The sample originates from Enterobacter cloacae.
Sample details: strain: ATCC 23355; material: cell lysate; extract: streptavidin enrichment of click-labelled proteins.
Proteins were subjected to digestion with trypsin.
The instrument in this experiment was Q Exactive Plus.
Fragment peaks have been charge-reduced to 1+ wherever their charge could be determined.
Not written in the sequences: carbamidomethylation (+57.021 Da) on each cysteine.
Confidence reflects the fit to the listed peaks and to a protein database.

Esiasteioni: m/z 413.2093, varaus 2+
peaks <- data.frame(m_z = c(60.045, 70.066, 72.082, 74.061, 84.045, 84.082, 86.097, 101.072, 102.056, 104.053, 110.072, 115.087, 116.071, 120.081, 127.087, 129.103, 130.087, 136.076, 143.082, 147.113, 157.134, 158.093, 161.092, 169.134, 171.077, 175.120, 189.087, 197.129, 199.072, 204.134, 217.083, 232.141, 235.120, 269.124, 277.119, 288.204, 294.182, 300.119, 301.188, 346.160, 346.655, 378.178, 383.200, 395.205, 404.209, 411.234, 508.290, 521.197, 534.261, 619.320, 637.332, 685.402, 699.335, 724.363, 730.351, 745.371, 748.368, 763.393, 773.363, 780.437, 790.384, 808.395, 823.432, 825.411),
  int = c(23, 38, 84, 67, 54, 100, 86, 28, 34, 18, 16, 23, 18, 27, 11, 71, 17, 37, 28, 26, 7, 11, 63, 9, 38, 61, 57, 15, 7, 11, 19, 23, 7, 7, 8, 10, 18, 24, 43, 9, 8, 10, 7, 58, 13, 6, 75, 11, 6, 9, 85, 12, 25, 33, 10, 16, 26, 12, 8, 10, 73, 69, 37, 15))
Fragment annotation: 60.045 is immonium S | 74.061 is a1 | 84.045 is immonium E-H2O | 86.097 is immonium L/I | 102.056 is immonium E | 136.076 is immonium Y | 158.093 is y1-NH3 | 161.092 is a2 | 171.077 is b2-H2O | 175.120 is y1 | 189.087 is b2 | 232.141 is y2 | 300.119 is b3-H2O | 378.178 is y3-NH3 | 395.205 is y3 | 404.209 is parent-H2O^2 | 508.290 is y4 | 619.320 is y5-H2O | 637.332 is y5 | 724.363 is y6 | 825.411 is parent
Call: TSEIYGR, 99%
Modifications: none
Chemical formula: C35H56N10O13
Error: +1.5 ppm
Explained intensity: 46%
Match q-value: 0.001
Precursor neutral mass: 824.404 Da
Peptide ends: one end was not made by the enzyme
Order not shown by the fragments: none